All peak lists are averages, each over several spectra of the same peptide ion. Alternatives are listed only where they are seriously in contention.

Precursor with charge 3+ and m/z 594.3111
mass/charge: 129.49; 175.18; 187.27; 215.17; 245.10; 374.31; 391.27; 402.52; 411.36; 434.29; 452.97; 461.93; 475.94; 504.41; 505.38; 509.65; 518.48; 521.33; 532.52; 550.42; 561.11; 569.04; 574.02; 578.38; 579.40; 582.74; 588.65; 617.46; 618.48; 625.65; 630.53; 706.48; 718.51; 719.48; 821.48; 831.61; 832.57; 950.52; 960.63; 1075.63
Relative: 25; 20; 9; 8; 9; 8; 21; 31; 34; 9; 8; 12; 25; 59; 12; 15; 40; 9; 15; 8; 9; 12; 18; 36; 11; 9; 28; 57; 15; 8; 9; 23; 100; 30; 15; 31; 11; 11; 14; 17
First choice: RYNSGKDELTIISER, 0.99
Modified residues: none | Elemental formula: C75H125N23O27 | Matched intensity: 78% | Stretches of unproven order: R1-N3, S13-E14
Matched peaks: 175.18 y1; 374.31 y3-NH3; 391.27 y3; 411.36 b7^2; 434.29 b3; 475.94 b8^2; 504.41 y4; 505.38 y4+i; 521.33 b4; 532.52 b9^2; 550.42 a5; 574.02 b10-H2O^2; 578.38 b5; 579.40 b5+i; 582.74 b10^2; 588.65 precursor-H2O^3; 617.46 y5; 618.48 y5+i; 630.53 b11-H2O^2; 706.48 b6; 718.51 y6; 719.48 y6+i; 821.48 b7; 831.61 y7; 832.57 y7+i; 950.52 b8; 960.63 y8; 1075.63 y9

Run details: Origin (species): Zea mays. The technique used to fragment the peptides was HCD. Low-resolution MS/MS; allow 0.5 m/z on fragment masses.